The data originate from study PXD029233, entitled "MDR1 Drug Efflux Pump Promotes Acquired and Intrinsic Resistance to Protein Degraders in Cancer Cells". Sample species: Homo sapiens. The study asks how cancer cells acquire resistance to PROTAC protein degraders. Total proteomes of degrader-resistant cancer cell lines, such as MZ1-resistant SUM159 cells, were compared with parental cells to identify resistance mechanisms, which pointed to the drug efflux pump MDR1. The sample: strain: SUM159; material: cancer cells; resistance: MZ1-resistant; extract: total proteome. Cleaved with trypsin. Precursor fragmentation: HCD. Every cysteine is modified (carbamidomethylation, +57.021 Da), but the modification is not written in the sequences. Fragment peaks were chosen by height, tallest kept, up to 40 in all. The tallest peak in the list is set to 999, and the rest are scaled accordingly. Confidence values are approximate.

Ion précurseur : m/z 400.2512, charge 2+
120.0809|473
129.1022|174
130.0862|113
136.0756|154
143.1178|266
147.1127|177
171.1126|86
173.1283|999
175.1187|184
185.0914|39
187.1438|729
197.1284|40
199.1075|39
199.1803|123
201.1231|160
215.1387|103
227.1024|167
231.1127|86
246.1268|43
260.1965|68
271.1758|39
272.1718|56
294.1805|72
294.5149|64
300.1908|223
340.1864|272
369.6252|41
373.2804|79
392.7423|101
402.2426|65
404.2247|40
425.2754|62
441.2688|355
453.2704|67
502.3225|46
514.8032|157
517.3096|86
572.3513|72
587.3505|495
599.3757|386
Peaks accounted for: y1 = 147.1127, y2 = 260.1965, y3 = 373.2804, y4 = 502.3225, y5 = 599.3757, y5²⁺ = 300.1908, b2 = 201.1231, y1-H2O = 129.1022, y1-NH3 = 130.0862, a2 = 173.1283, int LPE = 340.1864, int LPEL = 453.2704
Candidates, best first:
* SLPELIK | 0.80
* SLPEILK | 0.20
Precursor neutral mass: 798.488 Da